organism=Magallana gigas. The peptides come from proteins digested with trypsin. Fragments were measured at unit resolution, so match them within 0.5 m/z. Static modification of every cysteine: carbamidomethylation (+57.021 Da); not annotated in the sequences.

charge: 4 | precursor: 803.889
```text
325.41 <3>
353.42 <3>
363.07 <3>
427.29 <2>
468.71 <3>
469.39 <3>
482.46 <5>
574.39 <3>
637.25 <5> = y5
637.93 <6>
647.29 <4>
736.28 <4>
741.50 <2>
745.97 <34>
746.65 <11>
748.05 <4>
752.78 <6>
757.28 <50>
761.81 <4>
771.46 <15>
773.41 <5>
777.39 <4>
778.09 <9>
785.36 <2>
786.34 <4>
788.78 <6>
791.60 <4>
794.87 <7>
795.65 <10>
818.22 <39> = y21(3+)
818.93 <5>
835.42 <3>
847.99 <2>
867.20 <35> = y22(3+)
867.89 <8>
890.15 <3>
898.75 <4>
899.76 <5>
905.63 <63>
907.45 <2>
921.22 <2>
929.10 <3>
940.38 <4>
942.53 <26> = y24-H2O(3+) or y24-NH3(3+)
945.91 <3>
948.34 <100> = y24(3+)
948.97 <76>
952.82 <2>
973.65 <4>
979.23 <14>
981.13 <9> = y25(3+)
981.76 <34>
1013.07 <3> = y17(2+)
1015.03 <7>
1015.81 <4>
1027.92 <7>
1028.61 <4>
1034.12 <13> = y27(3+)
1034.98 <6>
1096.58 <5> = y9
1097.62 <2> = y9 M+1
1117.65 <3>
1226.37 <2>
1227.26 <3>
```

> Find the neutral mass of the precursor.
3211.527 Da, found by subtracting 1.00728 from the m/z and multiplying the difference by 4.

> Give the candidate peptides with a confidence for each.
LGTVEDFPLTDDLKDFNPVQEDSYGNKR
Confidence in the match: 0.98